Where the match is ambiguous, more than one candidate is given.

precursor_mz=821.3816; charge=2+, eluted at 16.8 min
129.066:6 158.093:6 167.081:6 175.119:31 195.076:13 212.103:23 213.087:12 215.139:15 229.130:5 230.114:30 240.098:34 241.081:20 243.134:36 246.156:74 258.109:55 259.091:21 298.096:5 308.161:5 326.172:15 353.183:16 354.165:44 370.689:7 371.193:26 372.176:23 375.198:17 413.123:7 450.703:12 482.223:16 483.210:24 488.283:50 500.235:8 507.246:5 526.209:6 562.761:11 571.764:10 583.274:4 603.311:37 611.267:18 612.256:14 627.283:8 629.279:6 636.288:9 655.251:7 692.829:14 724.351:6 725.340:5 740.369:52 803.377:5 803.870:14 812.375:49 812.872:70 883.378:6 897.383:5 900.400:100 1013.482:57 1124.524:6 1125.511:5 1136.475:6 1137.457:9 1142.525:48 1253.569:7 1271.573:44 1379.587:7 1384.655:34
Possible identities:
* QELEEIC(+57.02)HDLEAR (very high)
Calculated monoisotopic mass: 1640.7464 Da; Intensity explained: 91%; Bond coverage: 11 of 12; Organism: Homo sapiens; Order taken from the database: Q1-E2
Peaks accounted for:
175.119	y(1)
246.156	y(2)
375.198	y(3)
488.283	y(4)
603.311	y(5)
740.369	y(6)
370.689	y(6)²⁺
900.400	y(7)
450.703	y(7)²⁺
1013.482	y(8)
507.246	y(8)²⁺
1142.525	y(9)
571.764	y(9)²⁺
1271.573	y(10)
636.288	y(10)²⁺
1384.655	y(11)
692.829	y(11)²⁺
258.109	b(2)
371.193	b(3)
500.235	b(4)
629.279	b(5)
158.093	y(1)-NH3
229.130	y(2)-NH3
883.378	y(7)-NH3
1124.524	y(9)-H2O
562.761	y(9)-H2O²⁺
1253.569	y(10)-H2O
627.283	y(10)-H2O²⁺
240.098	b(2)-H2O
241.081	b(2)-NH3
353.183	b(3)-H2O
354.165	b(3)-NH3
482.223	b(4)-H2O
483.210	b(4)-NH3
611.267	b(5)-H2O
612.256	b(5)-NH3
724.351	b(6)-H2O
725.340	b(6)-NH3
1136.475	b(9)-H2O
1137.457	b(9)-NH3
1379.587	b(11)-NH3
230.114	a(2)
812.375	precursor-H2O²⁺
812.872	precursor-NH3²⁺
215.139	EL-CO internal
243.134	EL internal
259.091	EE internal
298.096	C(+57.02)H internal
372.176	ELE internal
413.123	C(+57.02)HD internal
526.209	IC(+57.02)HD internal

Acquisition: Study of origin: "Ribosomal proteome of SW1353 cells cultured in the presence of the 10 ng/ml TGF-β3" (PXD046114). Organism: Homo sapiens. Enzymatic digestion was performed using trypsin. The mass spectrometer used for acquisition was Q Exactive HF.